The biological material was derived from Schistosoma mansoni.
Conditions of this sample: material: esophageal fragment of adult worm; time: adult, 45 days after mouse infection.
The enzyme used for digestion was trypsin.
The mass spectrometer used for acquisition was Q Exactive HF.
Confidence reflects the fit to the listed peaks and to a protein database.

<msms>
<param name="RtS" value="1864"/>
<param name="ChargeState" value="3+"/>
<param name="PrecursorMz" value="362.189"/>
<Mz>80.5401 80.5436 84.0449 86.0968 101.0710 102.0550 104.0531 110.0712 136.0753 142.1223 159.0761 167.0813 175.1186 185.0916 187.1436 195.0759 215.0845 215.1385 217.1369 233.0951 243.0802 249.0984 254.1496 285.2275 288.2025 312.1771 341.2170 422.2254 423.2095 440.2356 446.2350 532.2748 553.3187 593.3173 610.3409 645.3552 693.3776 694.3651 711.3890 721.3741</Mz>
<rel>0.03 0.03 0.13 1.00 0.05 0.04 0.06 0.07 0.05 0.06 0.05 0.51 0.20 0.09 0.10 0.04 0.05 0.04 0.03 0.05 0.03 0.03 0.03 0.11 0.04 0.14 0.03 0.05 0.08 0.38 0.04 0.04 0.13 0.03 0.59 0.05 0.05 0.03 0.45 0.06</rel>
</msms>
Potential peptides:
  EMLTGLQHR	almost certain
Molecular formula: C45H77N15O14S | Calculated mass: 1083.5495 Da | Bonds covered: 6 of 8 | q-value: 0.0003 | Protein match: Major egg antigen (A0A5K4F2D7) | Position in protein: 29-37 | Order taken from the database: E1-L3
Ion assignments: 175.1186 y1; 312.1771 y2; 440.2356 y3; 553.3187 y4; 610.3409 y5; 711.3890 y6; 422.2254 y3-H2O; 423.2095 y3-NH3; 593.3173 y5-NH3; 693.3776 y6-H2O; 694.3651 y6-NH3; 243.0802 b2-H2O; 102.0550 a1; 233.0951 a2; 159.0761 int TG; 187.1436 int LT-CO; 215.1385 int LT; 84.0449 imm. E-H2O; 86.0968 imm. L/I; 101.0710 imm. Q; 104.0531 imm. M; 110.0712 imm. H